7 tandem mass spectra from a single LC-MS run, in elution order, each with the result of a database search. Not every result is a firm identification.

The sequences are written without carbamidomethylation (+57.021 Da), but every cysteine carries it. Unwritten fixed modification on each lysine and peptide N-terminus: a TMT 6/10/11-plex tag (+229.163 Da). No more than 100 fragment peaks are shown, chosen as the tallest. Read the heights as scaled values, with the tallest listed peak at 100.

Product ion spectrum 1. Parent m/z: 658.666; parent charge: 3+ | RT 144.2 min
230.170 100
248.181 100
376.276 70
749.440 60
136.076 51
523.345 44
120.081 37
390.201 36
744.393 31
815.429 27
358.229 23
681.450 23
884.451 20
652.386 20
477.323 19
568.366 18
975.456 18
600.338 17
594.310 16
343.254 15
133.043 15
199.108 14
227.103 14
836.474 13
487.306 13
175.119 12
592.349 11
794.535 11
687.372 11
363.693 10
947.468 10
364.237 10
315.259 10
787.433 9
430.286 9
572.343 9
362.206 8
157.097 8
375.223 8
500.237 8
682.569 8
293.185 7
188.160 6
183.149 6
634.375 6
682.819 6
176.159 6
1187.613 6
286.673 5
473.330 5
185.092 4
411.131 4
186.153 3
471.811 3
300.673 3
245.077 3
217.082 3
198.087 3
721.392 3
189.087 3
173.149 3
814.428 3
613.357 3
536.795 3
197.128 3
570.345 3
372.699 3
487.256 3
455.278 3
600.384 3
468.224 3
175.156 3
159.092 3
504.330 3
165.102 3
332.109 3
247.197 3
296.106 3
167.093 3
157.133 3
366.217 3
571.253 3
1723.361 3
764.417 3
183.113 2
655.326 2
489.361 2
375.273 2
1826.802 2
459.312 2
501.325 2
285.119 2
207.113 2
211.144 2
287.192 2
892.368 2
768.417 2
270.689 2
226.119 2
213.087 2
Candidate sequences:
1. CPLSGACYSPEFK, probability 99%
Modifications: only the fixed ones
Chemical formula: C82[13C]8H138N18[15N]2O25S2
Protein's organism: Homo sapiens
Neutral mass: 1972.976 Da
Labelled peaks: 376.276 is y1, 523.345 is y2, 652.386 is y3, 749.440 is y4, 375.223 is y4^2+, 836.474 is y5, 390.201 is b1, 487.256 is b2, 600.338 is b3, 687.372 is b4, 744.393 is b5, 815.429 is b6, 975.456 is b7, 634.375 is y3-18, 366.217 is y4-18^2+, 362.206 is a1, 572.343 is a3, 787.433 is a6, 947.468 is a7, 157.097 is int(SP-28), 183.149 is int(PL-28), 185.092 is int(SP), 199.108 is int(PE-28), 211.144 is int(PL), 227.103 is int(PE), 411.131 is int(CYS), 120.081 is imm F, 133.043 is imm C(cam), 136.076 is imm Y, 230.170 is cleaved tag

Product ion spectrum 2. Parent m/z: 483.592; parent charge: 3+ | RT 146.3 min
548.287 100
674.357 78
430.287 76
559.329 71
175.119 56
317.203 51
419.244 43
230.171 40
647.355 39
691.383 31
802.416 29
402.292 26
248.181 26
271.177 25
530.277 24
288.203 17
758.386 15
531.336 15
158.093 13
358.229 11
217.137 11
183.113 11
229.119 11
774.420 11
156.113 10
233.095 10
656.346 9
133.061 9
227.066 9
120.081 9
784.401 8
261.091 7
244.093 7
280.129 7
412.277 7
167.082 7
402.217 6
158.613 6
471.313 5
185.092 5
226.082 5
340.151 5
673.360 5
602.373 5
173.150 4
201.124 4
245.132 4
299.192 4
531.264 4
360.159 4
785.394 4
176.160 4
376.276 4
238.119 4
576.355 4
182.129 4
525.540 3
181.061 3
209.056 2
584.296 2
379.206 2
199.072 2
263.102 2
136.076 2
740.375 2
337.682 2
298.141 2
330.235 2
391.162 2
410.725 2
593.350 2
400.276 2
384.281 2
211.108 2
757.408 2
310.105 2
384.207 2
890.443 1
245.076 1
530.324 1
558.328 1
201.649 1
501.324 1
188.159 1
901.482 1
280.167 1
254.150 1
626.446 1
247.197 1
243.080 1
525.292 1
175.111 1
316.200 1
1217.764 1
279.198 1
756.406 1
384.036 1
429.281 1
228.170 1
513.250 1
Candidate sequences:
1. SLEDQVEMLR, probability 99%
Modifications: only the fixed ones
Chemical formula: C58[13C]4H106N15[15N]O21S
Protein's organism: Homo sapiens
Neutral mass: 1447.754 Da
Labelled peaks: 175.119 is y1, 288.203 is y2, 419.244 is y3, 548.287 is y4, 647.355 is y5, 890.443 is y7, 317.203 is b1, 430.287 is b2, 559.329 is b3, 674.357 is b4, 802.416 is b5, 901.482 is b6, 158.093 is y1-17, 271.177 is y2-17, 402.217 is y3-17, 530.277 is y4-18, 531.264 is y4-17, 757.408 is y6-18, 758.386 is y6-17, 379.206 is y6-18^2+, 412.277 is b2-18, 656.346 is b4-18, 784.401 is b5-18, 785.394 is b5-17, 402.292 is a2, 531.336 is a3, 774.420 is a5, 201.124 is int(VE-28), 211.108 is int(VE-18), 217.137 is int(ML-28), 227.066 is int(ED-18), 229.119 is int(VE), 233.095 is int(EM-28), 243.080 is int(EM-18), 244.093 is int(DQ), 245.076 is int(ED), 245.132 is int(ML), 261.091 is int(EM), 360.159 is int(VEM), 230.171 is cleaved tag

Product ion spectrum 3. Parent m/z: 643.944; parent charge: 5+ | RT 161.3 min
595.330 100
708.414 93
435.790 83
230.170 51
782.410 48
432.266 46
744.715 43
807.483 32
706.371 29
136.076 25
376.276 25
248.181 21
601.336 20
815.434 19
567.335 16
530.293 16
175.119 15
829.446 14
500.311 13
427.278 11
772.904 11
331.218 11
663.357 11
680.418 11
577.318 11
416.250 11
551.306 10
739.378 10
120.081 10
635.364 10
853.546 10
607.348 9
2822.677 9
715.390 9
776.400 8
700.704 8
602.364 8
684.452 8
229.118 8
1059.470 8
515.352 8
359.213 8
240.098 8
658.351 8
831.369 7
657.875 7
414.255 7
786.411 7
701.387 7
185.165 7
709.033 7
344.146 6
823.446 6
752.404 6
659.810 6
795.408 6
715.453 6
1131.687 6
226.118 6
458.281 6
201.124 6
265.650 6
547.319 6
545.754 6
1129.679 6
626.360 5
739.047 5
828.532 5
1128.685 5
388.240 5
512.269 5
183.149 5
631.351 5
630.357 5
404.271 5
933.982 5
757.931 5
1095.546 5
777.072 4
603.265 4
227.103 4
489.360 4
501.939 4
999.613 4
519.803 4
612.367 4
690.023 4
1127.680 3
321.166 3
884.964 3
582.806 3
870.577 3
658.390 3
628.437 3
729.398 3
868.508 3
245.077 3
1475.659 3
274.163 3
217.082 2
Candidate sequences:
1. TTYLVLDEADRMLDM(ox)GFEPQIRK, probability 50%
2. TTYLVLDEADRM(ox)LDMGFEPQIRK, probability 40%
Localization is not certain.
Protein's organism: Homo sapiens
Neutral mass: 3214.684 Da
Labelled peaks for the first candidate: 376.276 is y1, 870.577 is y5, 435.790 is y5^2+, 999.613 is y6, 500.311 is y6^2+, 331.218 is b1, 432.266 is b2, 595.330 is b3, 708.414 is b4, 807.483 is b5, 515.352 is y2-17, 628.437 is y3-17, 853.546 is y5-17, 427.278 is y5-17^2+, 414.255 is b2-18, 577.318 is b3-18, 404.271 is a2, 567.335 is a3, 680.418 is a4, 201.124 is int(LD-28), 217.082 is int(DE-28), 226.118 is int(PQ), 227.103 is int(EP), 229.118 is int(LD), 245.077 is int(DE), 120.081 is imm F, 136.076 is imm Y, 230.170 is cleaved tag

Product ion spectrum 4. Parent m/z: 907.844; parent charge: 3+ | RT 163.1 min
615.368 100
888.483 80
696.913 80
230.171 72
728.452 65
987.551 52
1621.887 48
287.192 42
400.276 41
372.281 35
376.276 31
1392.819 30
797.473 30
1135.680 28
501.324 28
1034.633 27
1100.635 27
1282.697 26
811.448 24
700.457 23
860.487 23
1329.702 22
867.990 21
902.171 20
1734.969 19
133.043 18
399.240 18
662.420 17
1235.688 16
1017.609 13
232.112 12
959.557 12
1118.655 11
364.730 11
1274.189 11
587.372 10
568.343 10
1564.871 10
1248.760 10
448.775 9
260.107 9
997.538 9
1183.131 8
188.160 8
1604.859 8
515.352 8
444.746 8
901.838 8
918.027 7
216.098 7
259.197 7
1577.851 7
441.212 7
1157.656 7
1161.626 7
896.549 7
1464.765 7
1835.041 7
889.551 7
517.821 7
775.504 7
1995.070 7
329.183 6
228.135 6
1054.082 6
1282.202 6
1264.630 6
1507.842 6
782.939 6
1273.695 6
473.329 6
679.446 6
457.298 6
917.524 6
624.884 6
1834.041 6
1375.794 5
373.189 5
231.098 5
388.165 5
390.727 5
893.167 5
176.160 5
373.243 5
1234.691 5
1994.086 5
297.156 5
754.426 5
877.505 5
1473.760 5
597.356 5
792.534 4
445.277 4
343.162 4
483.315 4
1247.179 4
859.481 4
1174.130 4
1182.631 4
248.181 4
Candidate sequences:
1. GITNLCVIGGDGSLTGANLFRK, probability 99%
Modifications: only the fixed ones
Chemical formula: C113[13C]8H203N31[15N]2O35S
Protein's organism: Homo sapiens
Neutral mass: 2720.510 Da
Labelled peaks: 376.276 is y1, 679.446 is y3, 792.534 is y4, 1034.633 is y7, 517.821 is y7^2+, 1135.680 is y8, 568.343 is y8^2+, 1248.760 is y9, 624.884 is y9^2+, 1392.819 is y11, 696.913 is y11^2+, 1507.842 is y12, 754.426 is y12^2+, 1564.871 is y13, 782.939 is y13^2+, 1621.887 is y14, 811.448 is y14^2+, 1734.969 is y15, 867.990 is y15^2+, 1834.041 is y16, 917.524 is y16^2+, 1994.086 is y17, 997.538 is y17^2+, 1054.082 is y18^2+, 1161.626 is y20^2+, 287.192 is b1, 400.276 is b2, 501.324 is b3, 615.368 is b4, 728.452 is b5, 888.483 is b6, 987.551 is b7, 1100.635 is b8, 1157.656 is b9, 1329.702 is b11, 1473.760 is b13, 515.352 is y2-17, 662.420 is y3-17, 775.504 is y4-17, 889.551 is y5-17, 445.277 is y5-17^2+, 1017.609 is y7-17, 1118.655 is y8-17, 1375.794 is y11-17, 1604.859 is y14-17, 859.481 is y15-17^2+, 483.315 is b3-18, 597.356 is b4-18, 259.197 is a1, 372.281 is a2, 473.329 is a3, 587.372 is a4, 700.457 is a5, 860.487 is a6, 959.557 is a7, 901.838 is prec-18^3+, 902.171 is prec-17^3+, 216.098 is int(TN), 228.135 is int(NL), 232.112 is int(CV-28), 260.107 is int(CV), 329.183 is int(ITN), 343.162 is int(IGGD), 373.189 is int(LCV), 388.165 is int(NLC), 133.043 is imm C(cam), 230.171 is cleaved tag, 918.027 is y16^2+ 13C, 1835.041 is y16 13C

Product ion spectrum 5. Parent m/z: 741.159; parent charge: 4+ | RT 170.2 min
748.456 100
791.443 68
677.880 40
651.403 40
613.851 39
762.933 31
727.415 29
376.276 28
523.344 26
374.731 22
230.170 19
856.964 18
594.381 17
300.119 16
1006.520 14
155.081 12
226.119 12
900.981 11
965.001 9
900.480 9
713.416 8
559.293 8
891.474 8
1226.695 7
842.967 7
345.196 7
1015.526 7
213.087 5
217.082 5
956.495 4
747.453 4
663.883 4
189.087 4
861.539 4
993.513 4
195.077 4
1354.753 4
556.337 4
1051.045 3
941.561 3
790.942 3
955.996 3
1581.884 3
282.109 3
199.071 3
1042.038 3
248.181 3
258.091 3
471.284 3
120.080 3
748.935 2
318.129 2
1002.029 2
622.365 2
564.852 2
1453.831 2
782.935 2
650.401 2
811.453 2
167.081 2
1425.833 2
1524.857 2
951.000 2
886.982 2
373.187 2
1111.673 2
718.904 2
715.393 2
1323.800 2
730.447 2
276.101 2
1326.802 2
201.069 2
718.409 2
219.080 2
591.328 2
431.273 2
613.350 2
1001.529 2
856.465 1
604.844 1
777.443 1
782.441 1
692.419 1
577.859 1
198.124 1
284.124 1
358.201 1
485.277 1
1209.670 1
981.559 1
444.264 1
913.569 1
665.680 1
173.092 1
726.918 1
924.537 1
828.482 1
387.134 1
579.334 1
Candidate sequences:
1. DVDRIIGLDQVAGMSETALPGAFK, probability 99%
Modifications: only the fixed ones
Chemical formula: C125[13C]8H219N31[15N]2O40S
Protein's organism: Homo sapiens
Neutral mass: 2960.607 Da
Labelled peaks: 376.276 is y1, 523.344 is y2, 594.381 is y3, 651.403 is y4, 748.456 is y5, 374.731 is y5^2+, 861.539 is y6, 431.273 is y6^2+, 345.196 is b1, 444.264 is b2, 559.293 is b3, 715.393 is b4, 358.201 is b4^2+, 828.482 is b5, 941.561 is b6, 471.284 is b6^2+, 1111.673 is b8, 556.337 is b8^2+, 1226.695 is b9, 613.851 is b9^2+, 1354.753 is b10, 677.880 is b10^2+, 1453.831 is b11, 727.415 is b11^2+, 1524.857 is b12, 762.933 is b12^2+, 1581.884 is b13, 791.443 is b13^2+, 856.964 is b14^2+, 900.480 is b15^2+, 965.001 is b16^2+, 1015.526 is b17^2+, 1051.045 is b18^2+, 1002.029 is y18-18^2+, 811.453 is b5-17, 924.537 is b6-17, 981.559 is b7-17, 1209.670 is b9-17, 604.844 is b9-18^2+, 718.409 is b11-18^2+, 718.904 is b11-17^2+, 782.441 is b13-18^2+, 782.935 is b13-17^2+, 891.474 is b15-18^2+, 955.996 is b16-18^2+, 956.495 is b16-17^2+, 1006.520 is b17-18^2+, 1042.038 is b18-18^2+, 913.569 is a6, 1425.833 is a11, 155.081 is int(PG), 173.092 is int(TA), 189.087 is int(SE-28), 199.071 is int(SE-18), 201.069 is int(MS-18), 217.082 is int(SE), 219.080 is int(MS), 226.119 is int(PGA), 258.091 is int(GMS-18), 276.101 is int(GMS), 300.119 is int(SET-18), 318.129 is int(SET), 373.187 is int(PGAF), 120.080 is imm F, 230.170 is cleaved tag, 900.981 is b15^2+ 13C

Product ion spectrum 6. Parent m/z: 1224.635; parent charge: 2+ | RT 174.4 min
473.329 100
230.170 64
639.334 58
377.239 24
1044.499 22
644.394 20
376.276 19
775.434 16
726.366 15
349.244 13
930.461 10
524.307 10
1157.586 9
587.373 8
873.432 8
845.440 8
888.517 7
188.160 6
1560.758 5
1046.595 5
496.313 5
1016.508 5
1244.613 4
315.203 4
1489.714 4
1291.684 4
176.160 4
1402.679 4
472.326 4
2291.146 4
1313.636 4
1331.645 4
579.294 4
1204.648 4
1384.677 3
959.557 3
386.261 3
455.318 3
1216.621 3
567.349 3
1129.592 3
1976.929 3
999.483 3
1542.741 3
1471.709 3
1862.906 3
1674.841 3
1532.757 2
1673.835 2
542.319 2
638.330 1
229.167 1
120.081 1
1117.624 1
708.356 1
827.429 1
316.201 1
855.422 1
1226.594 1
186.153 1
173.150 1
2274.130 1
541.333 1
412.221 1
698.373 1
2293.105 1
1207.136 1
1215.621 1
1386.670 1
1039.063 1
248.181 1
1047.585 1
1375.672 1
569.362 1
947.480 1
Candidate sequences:
1. FFDSFGNLSSASAIMGNPK, probability 99%
Modifications: only the fixed ones
Chemical formula: C105[13C]8H172N24[15N]2O32S
Neutral mass: 2447.255 Da
Labelled peaks: 376.276 is y1, 473.329 is y2, 587.373 is y3, 644.394 is y4, 775.434 is y5, 888.517 is y6, 959.557 is y7, 1046.595 is y8, 1117.624 is y9, 1204.648 is y10, 1291.684 is y11, 377.239 is b1, 524.307 is b2, 639.334 is b3, 726.366 is b4, 873.432 is b5, 930.461 is b6, 1044.499 is b7, 1157.586 is b8, 1244.613 is b9, 1331.645 is b10, 1402.679 is b11, 1489.714 is b12, 1560.758 is b13, 1673.835 is b14, 455.318 is y2-18, 569.362 is y3-18, 708.356 is b4-18, 855.422 is b5-18, 1226.594 is b9-18, 1313.636 is b10-18, 1384.677 is b11-18, 1471.709 is b12-18, 1542.741 is b13-18, 349.244 is a1, 496.313 is a2, 698.373 is a4, 845.440 is a5, 1016.508 is a7, 1129.592 is a8, 1216.621 is a9, 1532.757 is a13, 1215.621 is prec-18^2+, 120.081 is imm F, 230.170 is cleaved tag, 1674.841 is b14 13C

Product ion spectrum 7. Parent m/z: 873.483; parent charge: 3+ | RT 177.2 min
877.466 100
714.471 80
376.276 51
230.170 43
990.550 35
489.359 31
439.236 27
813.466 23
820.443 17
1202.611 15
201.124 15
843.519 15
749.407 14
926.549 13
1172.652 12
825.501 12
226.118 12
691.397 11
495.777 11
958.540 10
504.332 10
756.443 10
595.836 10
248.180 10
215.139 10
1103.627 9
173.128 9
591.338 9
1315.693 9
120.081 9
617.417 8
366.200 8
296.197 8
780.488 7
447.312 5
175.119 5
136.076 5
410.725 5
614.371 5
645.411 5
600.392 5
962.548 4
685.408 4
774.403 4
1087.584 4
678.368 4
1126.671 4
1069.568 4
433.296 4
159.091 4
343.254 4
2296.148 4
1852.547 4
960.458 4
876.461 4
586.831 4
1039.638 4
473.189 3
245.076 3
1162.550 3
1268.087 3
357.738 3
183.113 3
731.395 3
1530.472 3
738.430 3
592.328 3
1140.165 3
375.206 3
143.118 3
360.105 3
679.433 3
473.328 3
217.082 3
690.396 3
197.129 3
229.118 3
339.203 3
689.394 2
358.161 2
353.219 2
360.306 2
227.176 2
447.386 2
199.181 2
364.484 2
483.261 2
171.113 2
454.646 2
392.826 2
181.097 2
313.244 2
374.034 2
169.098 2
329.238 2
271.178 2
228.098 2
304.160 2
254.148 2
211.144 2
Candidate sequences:
1. M(ox)ITSAAGIISLLDEDEPQLK, probability 99%
Modifications: oxidation on M1
Chemical formula: C109[13C]8H198N24[15N]2O38S
Protein's organism: Homo sapiens
Neutral mass: 2617.427 Da
Labelled peaks: 376.276 is y1, 489.359 is y2, 617.417 is y3, 714.471 is y4, 357.738 is y4^2+, 843.519 is y5, 958.540 is y6, 1087.584 is y7, 1202.611 is y8, 1315.693 is y9, 591.338 is b3, 678.368 is b4, 749.407 is b5, 820.443 is b6, 877.466 is b7, 990.550 is b8, 1103.627 is b9, 600.392 is y3-17, 825.501 is y5-18, 1069.568 is y7-18, 614.371 is b4-64, 685.408 is b5-64, 731.395 is b5-18, 756.443 is b6-64, 813.466 is b7-64, 926.549 is b8-64, 1039.638 is b9-64, 1126.671 is b10-64, 1172.652 is b10-18, 962.548 is a8, 143.118 is int(GI-28), 171.113 is int(GI), 173.128 is int(IS-28), 183.113 is int(IS-18), 197.129 is int(IT-18), 199.181 is int(II-28), 201.124 is int(IS), 215.139 is int(IT), 217.082 is int(DE-28), 226.118 is int(PQ), 227.176 is int(II), 229.118 is int(LD), 245.076 is int(DE), 339.203 is int(PQL), 358.161 is int(LDE), 360.105 is int(DED), 473.189 is int(LDED), 230.170 is cleaved tag

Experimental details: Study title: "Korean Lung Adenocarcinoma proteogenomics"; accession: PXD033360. Species of origin: Homo sapiens. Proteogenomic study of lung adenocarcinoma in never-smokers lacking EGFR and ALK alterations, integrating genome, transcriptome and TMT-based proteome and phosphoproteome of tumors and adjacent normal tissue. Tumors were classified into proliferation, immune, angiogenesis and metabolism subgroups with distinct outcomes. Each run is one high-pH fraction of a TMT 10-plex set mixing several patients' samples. The sample: material: lung tissue; clinical group: never-smoker lung adenocarcinoma without EGFR or ALK alteration; extract: tryptic peptides, high-pH reversed-phase fraction, global proteome; fraction: 24. Proteolysis was carried out with trypsin. Tandem mass spectra were obtained on Q Exactive by means of HCD fragmentation.